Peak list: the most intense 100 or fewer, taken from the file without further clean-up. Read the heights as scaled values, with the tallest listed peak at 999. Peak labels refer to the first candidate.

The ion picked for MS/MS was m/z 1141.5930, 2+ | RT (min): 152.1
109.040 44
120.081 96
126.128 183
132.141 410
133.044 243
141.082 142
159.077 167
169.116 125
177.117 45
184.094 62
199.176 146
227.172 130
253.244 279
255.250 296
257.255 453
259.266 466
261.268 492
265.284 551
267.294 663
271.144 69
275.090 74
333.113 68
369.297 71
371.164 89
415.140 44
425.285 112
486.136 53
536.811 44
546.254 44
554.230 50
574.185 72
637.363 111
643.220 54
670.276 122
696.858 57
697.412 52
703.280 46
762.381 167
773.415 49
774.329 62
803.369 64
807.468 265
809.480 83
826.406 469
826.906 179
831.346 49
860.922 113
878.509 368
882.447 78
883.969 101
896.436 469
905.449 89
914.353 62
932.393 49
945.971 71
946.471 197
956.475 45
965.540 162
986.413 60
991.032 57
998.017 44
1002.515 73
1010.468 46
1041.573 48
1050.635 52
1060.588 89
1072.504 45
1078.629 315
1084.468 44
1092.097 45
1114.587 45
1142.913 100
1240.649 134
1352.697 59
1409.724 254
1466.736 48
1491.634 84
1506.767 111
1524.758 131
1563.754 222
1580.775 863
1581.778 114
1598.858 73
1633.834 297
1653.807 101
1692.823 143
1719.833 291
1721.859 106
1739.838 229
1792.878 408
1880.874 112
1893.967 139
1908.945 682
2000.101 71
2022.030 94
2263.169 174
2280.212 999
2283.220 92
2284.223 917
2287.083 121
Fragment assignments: imm F 120.081, tag reporter 126.128, tag reporter 132.141, imm C(cam) 133.044, b3 637.363, b5 807.468, b6 878.509, b7 965.540, b8 1078.629, b10 1352.697, b11 1409.724, b12 1466.736, b14-NH3 1563.754, b14 1580.775, b14 iso1 1581.778, b15-H2O 1633.834, y19 1792.878, b18 1908.945, b19 2022.030
Top hit: [+304.2071]-GQFGLASIC[+57.0215]NGGGGASAVLIE (prob. 0.99)
Elemental formula: C92[13C]7H161N25[15N]2O32S
Calculated monoisotopic mass: 2281.1697 Da
Precursor error: +0.8 ppm

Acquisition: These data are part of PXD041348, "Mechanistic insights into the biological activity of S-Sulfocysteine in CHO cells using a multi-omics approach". Species: Cricetulus griseus. Conditions of this sample: run type: fraction series; strain: CHO-K1 GS; material: cells; extract: tryptic peptides, high pH reversed-phase fraction; fraction: fraction 3. Protein cleavage by trypsin. The spectra were recorded on timsTOF Pro.